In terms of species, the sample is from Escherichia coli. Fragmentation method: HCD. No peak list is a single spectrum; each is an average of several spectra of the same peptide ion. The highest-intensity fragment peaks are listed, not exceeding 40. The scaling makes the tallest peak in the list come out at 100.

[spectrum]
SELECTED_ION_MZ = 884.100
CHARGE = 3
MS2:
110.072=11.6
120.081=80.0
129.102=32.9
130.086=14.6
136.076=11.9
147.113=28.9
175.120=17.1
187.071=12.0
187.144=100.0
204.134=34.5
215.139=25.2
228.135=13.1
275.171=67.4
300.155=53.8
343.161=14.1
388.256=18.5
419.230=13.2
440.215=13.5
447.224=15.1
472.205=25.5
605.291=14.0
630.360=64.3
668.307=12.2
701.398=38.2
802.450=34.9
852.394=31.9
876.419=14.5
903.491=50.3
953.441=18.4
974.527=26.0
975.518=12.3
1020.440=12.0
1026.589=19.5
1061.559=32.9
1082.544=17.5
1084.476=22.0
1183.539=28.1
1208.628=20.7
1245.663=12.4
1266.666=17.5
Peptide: ADLFSATSTTSSTTAFSATTAGNAIAGK, near certain, 99%
Modifications: none | Calculated monoisotopic mass: 2649.2770 Da | Intensity explained: 62% | Bond coverage: 15 of 27 | Source protein: Flagellar hook-associated protein 2 (fliD, P24216) | Position in protein: 67-94 | Organism: Escherichia coli
Labelled peaks:
ion	m/z
y1	147.113
y2	204.134
y3	275.171
y4	388.256
y7	630.360
y8	701.398
y9	802.450
y10	903.491
y11	974.527
y12	1061.559
y13	1208.628
b2	187.071
b3	300.155
b4	447.224
b6	605.291
y1-H2O	129.102
y1-NH3	130.086
b9-H2O	876.419
a4	419.230
imm(F)	120.081
y11 iso1	975.518